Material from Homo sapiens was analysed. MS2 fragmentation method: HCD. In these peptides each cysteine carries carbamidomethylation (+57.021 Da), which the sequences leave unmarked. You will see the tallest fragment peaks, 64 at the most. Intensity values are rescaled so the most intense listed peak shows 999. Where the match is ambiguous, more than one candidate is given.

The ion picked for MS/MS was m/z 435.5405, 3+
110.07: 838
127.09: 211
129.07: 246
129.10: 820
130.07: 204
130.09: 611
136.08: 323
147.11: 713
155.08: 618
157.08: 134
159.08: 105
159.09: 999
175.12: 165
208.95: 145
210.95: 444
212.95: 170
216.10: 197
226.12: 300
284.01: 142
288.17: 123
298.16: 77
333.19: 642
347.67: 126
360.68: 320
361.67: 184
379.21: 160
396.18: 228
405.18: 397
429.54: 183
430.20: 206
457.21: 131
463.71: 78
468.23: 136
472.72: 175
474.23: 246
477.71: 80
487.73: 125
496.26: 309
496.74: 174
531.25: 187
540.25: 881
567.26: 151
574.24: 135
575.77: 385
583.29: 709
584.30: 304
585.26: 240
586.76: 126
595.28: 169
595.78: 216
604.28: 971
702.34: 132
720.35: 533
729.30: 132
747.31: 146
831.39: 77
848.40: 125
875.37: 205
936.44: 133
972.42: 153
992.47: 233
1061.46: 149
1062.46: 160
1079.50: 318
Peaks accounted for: {"imm. H": 110.07, "a2": 127.09, "GA internal": 129.07, "y1-H2O": 129.10, "y1-NH3": 130.09, "imm. Y": 136.08, "y1": 147.11, "b2": 155.08, "AS internal": 159.08, "imm. W": 159.09, "SQ internal": 216.10, "b3": 226.12, "y2": 333.19, "y5(2+)": 360.68, "b8(2+)": 361.67, "b9-H2O(2+)": 396.18, "b9(2+)": 405.18, "prec-H2O(3+)": 429.54, "b6": 457.21, "y7(2+)": 468.23, "b10-H2O(2+)": 477.71, "y8-H2O(2+)": 487.73, "y3": 496.26, "y8(2+)": 496.74, "y9-H2O(2+)": 531.25, "y9(2+)": 540.25, "b7-H2O": 567.26, "HSYW internal": 574.24, "y10(2+)": 575.77, "y4": 583.29, "b7": 585.26, "y11-H2O(2+)": 595.28, "y11-H2O(2+) M+1": 595.78, "y11(2+)": 604.28, "y5-H2O": 702.34, "y5": 720.35, "y6-NH3": 831.39, "y6": 848.40, "b10": 972.42, "y8": 992.47, "y9-NH3": 1062.46, "y9": 1079.50}
ID: PGASGSQHSYWK
Probability correct: 0.99
PTMs: none
Molecular formula: C58H81N17O18
Monoisotopic mass: 1303.5945 Da
Precursor error: +3.9 ppm
Cleavages seen: 11 of 11
From protein: DnaJ homolog subfamily A member 3, mitochondrial (DNAJA3, Q96EY1)